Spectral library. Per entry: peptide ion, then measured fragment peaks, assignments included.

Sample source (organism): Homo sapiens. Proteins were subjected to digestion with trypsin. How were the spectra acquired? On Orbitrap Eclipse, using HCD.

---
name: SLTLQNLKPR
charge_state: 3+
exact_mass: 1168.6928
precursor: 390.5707
peaks:
  - mz: 120.081
    height: 156
  - mz: 128.107
    height: 63
  - mz: 129.102
    height: 205
  - mz: 143.118
    height: 74
  - mz: 162.055
    height: 97
  - mz: 173.128
    height: 999
    ion: "a2"
  - mz: 175.119
    height: 180
    ion: "y1"
  - mz: 185.165
    height: 175
  - mz: 187.144
    height: 440
    ion: "int LT-CO"
  - mz: 201.123
    height: 145
    ion: "b2"
  - mz: 204.134
    height: 81
  - mz: 215.140
    height: 73
    ion: "int LT"
  - mz: 229.029
    height: 376
  - mz: 237.133
    height: 65
  - mz: 252.915
    height: 61
  - mz: 272.171
    height: 227
    ion: "y2"
  - mz: 298.655
    height: 113
  - mz: 339.047
    height: 57
  - mz: 358.213
    height: 70
  - mz: 359.057
    height: 54
  - mz: 369.719
    height: 185
    ion: "y6-NH3++"
  - mz: 378.230
    height: 86
    ion: "y6++"
  - mz: 400.265
    height: 144
    ion: "y3"
  - mz: 425.932
    height: 64
  - mz: 434.770
    height: 157
    ion: "y7++"
  - mz: 459.248
    height: 104
  - mz: 485.296
    height: 235
    ion: "y8++"
  - mz: 511.794
    height: 64
  - mz: 513.346
    height: 77
    ion: "y4"
  - mz: 569.299
    height: 74
  - mz: 570.304
    height: 109
  - mz: 602.956
    height: 72
  - mz: 627.391
    height: 370
    ion: "y5"
  - mz: 632.370
    height: 93
  - mz: 683.391
    height: 118
  - mz: 684.391
    height: 120
  - mz: 738.432
    height: 103
    ion: "y6-NH3"
  - mz: 755.450
    height: 464
    ion: "y6"
Confidence: almost certain

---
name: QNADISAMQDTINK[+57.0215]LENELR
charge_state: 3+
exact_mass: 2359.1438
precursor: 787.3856
peaks:
  - mz: 120.081
    height: 953
  - mz: 127.229
    height: 173
  - mz: 129.102
    height: 490
  - mz: 130.086
    height: 200
  - mz: 136.075
    height: 292
  - mz: 147.113
    height: 254
  - mz: 161.107
    height: 197
  - mz: 175.119
    height: 330
    ion: "y1"
  - mz: 201.123
    height: 317
    ion: "int IS"
  - mz: 215.324
    height: 193
  - mz: 217.097
    height: 317
  - mz: 226.083
    height: 282
    ion: "b2-NH3"
  - mz: 229.019
    height: 999
  - mz: 241.251
    height: 224
  - mz: 243.109
    height: 241
    ion: "b2"
  - mz: 243.697
    height: 197
  - mz: 288.204
    height: 285
    ion: "y2"
  - mz: 294.181
    height: 216
  - mz: 297.119
    height: 498
    ion: "b3-NH3"
  - mz: 347.059
    height: 210
  - mz: 412.146
    height: 849
    ion: "b4-NH3"
  - mz: 531.287
    height: 487
    ion: "y4"
  - mz: 614.109
    height: 197
  - mz: 637.361
    height: 218
  - mz: 643.854
    height: 234
    ion: "y10++"
  - mz: 660.330
    height: 425
    ion: "y5"
  - mz: 750.437
    height: 290
  - mz: 765.406
    height: 351
    ion: "y12++"
  - mz: 773.415
    height: 639
    ion: "y6"
  - mz: 781.385
    height: 338
    ion: "p-H2O+++"
  - mz: 781.722
    height: 637
    ion: "p-NH3+++"
  - mz: 782.047
    height: 477
  - mz: 797.488
    height: 291
  - mz: 830.925
    height: 505
    ion: "y13++"
  - mz: 866.939
    height: 256
  - mz: 878.501
    height: 317
  - mz: 901.443
    height: 323
    ion: "y15-NH3++"
  - mz: 909.957
    height: 650
    ion: "y15++"
  - mz: 910.457
    height: 836
    ion: "y15++ isotope"
  - mz: 958.526
    height: 298
    ion: "y7"
  - mz: 967.508
    height: 311
  - mz: 979.546
    height: 653
  - mz: 1024.006
    height: 247
    ion: "y17++"
  - mz: 1024.504
    height: 342
    ion: "y17++ isotope"
  - mz: 1025.022
    height: 289
  - mz: 1072.564
    height: 963
    ion: "y8"
  - mz: 1250.685
    height: 353
  - mz: 1286.708
    height: 423
    ion: "y10"
  - mz: 1401.732
    height: 561
    ion: "y11"
  - mz: 1529.803
    height: 287
    ion: "y12"
Confidence: highly likely

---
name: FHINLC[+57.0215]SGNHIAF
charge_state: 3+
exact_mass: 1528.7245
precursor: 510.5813
peaks:
  - mz: 120.081
    height: 999
    ion: "imm. F"
  - mz: 129.103
    height: 211
  - mz: 133.043
    height: 525
    ion: "imm. C(cam)"
  - mz: 136.075
    height: 330
  - mz: 143.118
    height: 168
  - mz: 147.113
    height: 185
  - mz: 166.086
    height: 314
    ion: "y1"
  - mz: 199.181
    height: 323
  - mz: 201.123
    height: 160
  - mz: 224.113
    height: 151
  - mz: 229.019
    height: 671
  - mz: 249.159
    height: 181
  - mz: 279.133
    height: 404
  - mz: 285.135
    height: 696
    ion: "b2"
  - mz: 290.667
    height: 203
  - mz: 396.163
    height: 225
    ion: "int SGNH"
  - mz: 398.215
    height: 173
    ion: "b3"
  - mz: 416.631
    height: 142
  - mz: 462.232
    height: 318
  - mz: 512.260
    height: 603
    ion: "b4"
  - mz: 517.791
    height: 153
  - mz: 552.251
    height: 145
  - mz: 575.315
    height: 341
  - mz: 590.775
    height: 172
    ion: "b10++"
  - mz: 594.302
    height: 174
  - mz: 604.340
    height: 144
  - mz: 625.344
    height: 368
    ion: "b5"
  - mz: 692.382
    height: 163
  - mz: 774.083
    height: 163
  - mz: 793.424
    height: 445
  - mz: 906.483
    height: 168
  - mz: 941.620
    height: 166
  - mz: 1030.284
    height: 149
  - mz: 1046.356
    height: 166
  - mz: 1112.041
    height: 190
Confidence: almost certain

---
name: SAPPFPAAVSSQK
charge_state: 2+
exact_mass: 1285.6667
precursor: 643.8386
peaks:
  - mz: 120.081
    height: 83
    ion: "imm. F"
  - mz: 126.056
    height: 23
  - mz: 129.102
    height: 96
    ion: "y1-H2O"
  - mz: 131.081
    height: 42
    ion: "a2"
  - mz: 136.076
    height: 35
  - mz: 141.102
    height: 25
  - mz: 147.112
    height: 69
    ion: "y1"
  - mz: 157.097
    height: 109
  - mz: 159.112
    height: 49
    ion: "int VS-CO"
  - mz: 175.119
    height: 85
  - mz: 185.092
    height: 98
  - mz: 187.108
    height: 41
    ion: "int VS"
  - mz: 217.132
    height: 44
    ion: "int PF-CO"
  - mz: 223.155
    height: 24
  - mz: 225.733
    height: 24
  - mz: 229.011
    height: 47
  - mz: 229.042
    height: 81
  - mz: 235.107
    height: 29
  - mz: 240.134
    height: 27
    ion: "int PAA"
  - mz: 245.129
    height: 64
    ion: "int PF"
  - mz: 254.114
    height: 85
  - mz: 272.124
    height: 69
  - mz: 288.204
    height: 74
  - mz: 325.190
    height: 25
  - mz: 342.182
    height: 93
    ion: "int PPF"
  - mz: 353.182
    height: 36
    ion: "b4"
  - mz: 362.204
    height: 27
    ion: "y3"
  - mz: 394.219
    height: 75
    ion: "y8++"
  - mz: 449.235
    height: 56
    ion: "y4"
  - mz: 478.766
    height: 30
  - mz: 479.257
    height: 25
  - mz: 516.279
    height: 97
    ion: "y10++"
  - mz: 543.265
    height: 31
  - mz: 555.801
    height: 28
    ion: "y11-H2O++"
  - mz: 556.292
    height: 41
    ion: "y11-NH3++"
  - mz: 556.781
    height: 29
  - mz: 564.804
    height: 999
    ion: "y11++"
  - mz: 579.317
    height: 52
  - mz: 581.310
    height: 32
    ion: "int PPFPAA"
  - mz: 600.799
    height: 49
  - mz: 604.333
    height: 29
  - mz: 614.331
    height: 60
  - mz: 619.343
    height: 26
    ion: "y6"
  - mz: 680.371
    height: 37
  - mz: 690.376
    height: 26
    ion: "y7"
  - mz: 743.375
    height: 40
  - mz: 787.426
    height: 318
    ion: "y8"
  - mz: 830.402
    height: 98
  - mz: 854.437
    height: 30
  - mz: 917.433
    height: 459
  - mz: 918.460
    height: 26
  - mz: 934.499
    height: 48
    ion: "y9"
  - mz: 982.499
    height: 46
  - mz: 983.485
    height: 45
  - mz: 999.509
    height: 81
  - mz: 1016.503
    height: 131
  - mz: 1031.548
    height: 203
    ion: "y10"
  - mz: 1103.526
    height: 263
  - mz: 1128.591
    height: 27
    ion: "y11"
Confidence: almost certain

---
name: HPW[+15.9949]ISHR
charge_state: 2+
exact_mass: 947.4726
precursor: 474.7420
peaks:
  - mz: 137.071
    height: 13
  - mz: 138.066
    height: 17
  - mz: 158.092
    height: 27
    ion: "y1-NH3"
  - mz: 162.101
    height: 15
  - mz: 166.061
    height: 16
  - mz: 175.088
    height: 19
  - mz: 175.118
    height: 310
    ion: "y1"
  - mz: 217.108
    height: 20
    ion: "b2-H2O"
  - mz: 225.098
    height: 20
    ion: "int SH"
  - mz: 229.026
    height: 34
  - mz: 234.135
    height: 83
  - mz: 235.088
    height: 17
  - mz: 235.118
    height: 390
    ion: "b2"
  - mz: 252.145
    height: 23
  - mz: 272.139
    height: 103
    ion: "int PW[+15.9949]-CO"
  - mz: 274.131
    height: 28
  - mz: 286.130
    height: 28
  - mz: 288.171
    height: 20
  - mz: 295.151
    height: 26
    ion: "y2-NH3"
  - mz: 300.133
    height: 135
    ion: "int PW[+15.9949]"
  - mz: 312.176
    height: 38
    ion: "y2"
  - mz: 348.677
    height: 47
    ion: "y5-H2O++"
  - mz: 357.685
    height: 74
    ion: "y5++"
  - mz: 382.185
    height: 34
    ion: "y3-NH3"
  - mz: 387.192
    height: 11
  - mz: 392.699
    height: 16
  - mz: 397.206
    height: 57
    ion: "y6-H2O++"
  - mz: 399.208
    height: 205
    ion: "y3"
  - mz: 406.213
    height: 462
    ion: "y6++"
  - mz: 406.281
    height: 20
  - mz: 413.215
    height: 23
    ion: "int PW[+15.9949]I"
  - mz: 419.182
    height: 146
    ion: "b3-H2O"
  - mz: 435.718
    height: 26
  - mz: 456.734
    height: 47
  - mz: 457.225
    height: 66
  - mz: 465.228
    height: 18
  - mz: 465.649
    height: 18
  - mz: 465.736
    height: 865
    ion: "p-H2O++"
  - mz: 465.824
    height: 18
  - mz: 495.267
    height: 39
    ion: "y4-NH3"
  - mz: 512.292
    height: 474
    ion: "y4"
  - mz: 568.303
    height: 37
  - mz: 609.311
    height: 20
    ion: "a5"
  - mz: 619.296
    height: 42
    ion: "b5-H2O"
  - mz: 636.311
    height: 12
  - mz: 637.311
    height: 36
    ion: "b5"
  - mz: 654.323
    height: 24
  - mz: 655.312
    height: 14
  - mz: 696.343
    height: 67
  - mz: 697.338
    height: 68
    ion: "y5-NH3"
  - mz: 713.351
    height: 39
  - mz: 714.365
    height: 520
    ion: "y5"
  - mz: 724.345
    height: 16
  - mz: 728.362
    height: 21
  - mz: 738.350
    height: 16
  - mz: 751.388
    height: 28
  - mz: 756.354
    height: 51
    ion: "b6-H2O"
  - mz: 773.380
    height: 28
  - mz: 774.370
    height: 17
    ion: "b6"
  - mz: 793.406
    height: 79
    ion: "y6-H2O"
  - mz: 794.392
    height: 80
    ion: "y6-NH3"
  - mz: 809.393
    height: 14
  - mz: 810.406
    height: 71
  - mz: 811.418
    height: 999
    ion: "y6"
Confidence: highly likely